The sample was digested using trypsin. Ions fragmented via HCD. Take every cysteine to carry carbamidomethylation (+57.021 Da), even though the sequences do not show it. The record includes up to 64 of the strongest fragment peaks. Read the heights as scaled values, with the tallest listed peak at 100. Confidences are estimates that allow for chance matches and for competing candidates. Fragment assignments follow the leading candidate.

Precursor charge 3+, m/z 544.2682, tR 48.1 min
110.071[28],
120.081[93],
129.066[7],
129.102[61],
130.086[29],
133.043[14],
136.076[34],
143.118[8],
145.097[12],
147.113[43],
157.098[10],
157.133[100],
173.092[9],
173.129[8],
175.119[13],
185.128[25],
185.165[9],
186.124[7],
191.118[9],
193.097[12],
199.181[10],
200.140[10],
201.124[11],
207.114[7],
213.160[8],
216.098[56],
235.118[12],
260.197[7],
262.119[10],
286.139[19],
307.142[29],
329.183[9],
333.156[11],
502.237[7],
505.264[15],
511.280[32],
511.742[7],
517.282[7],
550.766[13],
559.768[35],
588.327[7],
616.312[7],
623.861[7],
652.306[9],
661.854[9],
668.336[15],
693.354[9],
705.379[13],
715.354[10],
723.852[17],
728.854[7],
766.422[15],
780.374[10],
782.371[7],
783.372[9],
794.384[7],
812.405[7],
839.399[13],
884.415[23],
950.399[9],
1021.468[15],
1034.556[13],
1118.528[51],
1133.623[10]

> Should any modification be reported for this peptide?
The answer is no.

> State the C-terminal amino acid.
Lysine [K].

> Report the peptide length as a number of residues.
15 amino acid residues.

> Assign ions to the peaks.
- 120.081: Imm-F
- 129.102: y1-H2O
- 130.086: y1-NH3
- 136.076: Imm-Y
- 145.097: y3^2
- 147.113: y1
- 200.140: y2-H2O
- 201.124: y2-NH3
- 262.119: b2
- 333.156: b3
- 505.264: y5
- 668.336: y6
- 782.371: y7
- 839.399: y8
- 1021.468: y10-NH3

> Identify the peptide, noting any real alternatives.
{"FNALFAQGNYSEAAK": "99%"}

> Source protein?
Clathrin heavy chain 1 (CLTC, Q00610, Homo sapiens), residues 368 to 382; the same sequence is also encoded elsewhere (other genes: 2).